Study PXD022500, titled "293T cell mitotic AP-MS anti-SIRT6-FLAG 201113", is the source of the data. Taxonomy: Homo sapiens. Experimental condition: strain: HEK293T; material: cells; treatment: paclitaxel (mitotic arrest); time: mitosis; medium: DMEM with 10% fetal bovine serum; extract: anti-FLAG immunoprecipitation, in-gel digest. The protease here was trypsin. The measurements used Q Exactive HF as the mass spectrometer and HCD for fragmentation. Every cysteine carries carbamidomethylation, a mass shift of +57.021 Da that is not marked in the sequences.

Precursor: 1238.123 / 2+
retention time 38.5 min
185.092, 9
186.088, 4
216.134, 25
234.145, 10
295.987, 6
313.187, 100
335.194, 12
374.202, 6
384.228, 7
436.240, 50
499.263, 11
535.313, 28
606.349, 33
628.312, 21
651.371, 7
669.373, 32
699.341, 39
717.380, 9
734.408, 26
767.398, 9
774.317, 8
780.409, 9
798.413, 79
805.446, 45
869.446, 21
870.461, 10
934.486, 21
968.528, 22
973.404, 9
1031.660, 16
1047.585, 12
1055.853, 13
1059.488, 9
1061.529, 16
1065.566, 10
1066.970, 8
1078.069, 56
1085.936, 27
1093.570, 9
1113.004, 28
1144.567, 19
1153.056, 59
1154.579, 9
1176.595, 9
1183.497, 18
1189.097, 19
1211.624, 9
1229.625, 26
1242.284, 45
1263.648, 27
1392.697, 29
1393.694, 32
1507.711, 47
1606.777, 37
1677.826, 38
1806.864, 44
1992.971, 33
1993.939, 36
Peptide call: VAPSKWEAVDESELEAQAVTTSK - 99%
Matched intensity: 69%
Bond coverage: 18 of 22
Protein: U2 snRNP-associated SURP motif-containing protein (U2SURP, O15042)
Precursor neutral mass: 2474.231 Da
What each peak is:
- 185.092: int. PS
- 216.134: y2-H2O
- 234.145: y2
- 313.187: int. PSK
- 335.194: y3
- 384.228: int. APSK
- 436.240: y4
- 535.313: y5
- 606.349: y6
- 628.312: int. PSKWE
- 651.371: b6-H2O
- 669.373: b6
- 717.380: y7-NH3
- 734.408: y7
- 780.409: b7-H2O
- 798.413: b7
- 805.446: y8
- 869.446: b8
- 934.486: y9
- 968.528: b9
- 1047.585: y10
- 1144.567: y21-NH3^2
- 1153.056: y21^2
- 1176.595: y11
- 1229.625: precursor-NH3^2
- 1263.648: y12
- 1392.697: y13
- 1393.694: y13 13C
- 1507.711: y14
- 1606.777: y15
- 1677.826: y16
- 1806.864: y17
- 1992.971: y18